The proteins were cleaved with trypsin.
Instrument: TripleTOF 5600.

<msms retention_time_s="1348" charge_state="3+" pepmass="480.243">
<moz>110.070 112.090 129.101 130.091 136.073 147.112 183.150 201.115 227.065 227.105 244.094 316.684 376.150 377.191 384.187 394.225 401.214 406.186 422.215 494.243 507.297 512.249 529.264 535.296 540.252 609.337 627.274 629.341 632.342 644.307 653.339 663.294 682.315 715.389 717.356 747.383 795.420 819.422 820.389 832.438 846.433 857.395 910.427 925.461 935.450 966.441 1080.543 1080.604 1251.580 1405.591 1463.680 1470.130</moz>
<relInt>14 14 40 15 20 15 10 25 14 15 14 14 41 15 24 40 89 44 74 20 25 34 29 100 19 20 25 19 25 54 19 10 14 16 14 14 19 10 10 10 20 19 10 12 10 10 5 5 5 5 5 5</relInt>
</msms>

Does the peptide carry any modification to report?
None to report.

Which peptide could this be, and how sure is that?
GGGHILPYDQPER 99%

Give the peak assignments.
immonium H: 110.070
immonium Y: 136.073
y(3)++: 201.115
internal-DQ: 244.094
b(7)++: 316.684
internal-PYD: 376.150
y(3)-NH3: 384.187
y(3): 401.214
b(5): 422.215
y(4)-NH3: 512.249
y(4): 529.264
b(6): 535.296
y(5)-NH3: 627.274
b(7): 632.342
y(5): 644.307
b(8): 795.420
b(9): 910.427

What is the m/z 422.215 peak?
Identity of m/z 422.215: b(5) - the first 5 residues (GGGHI), charge 1+.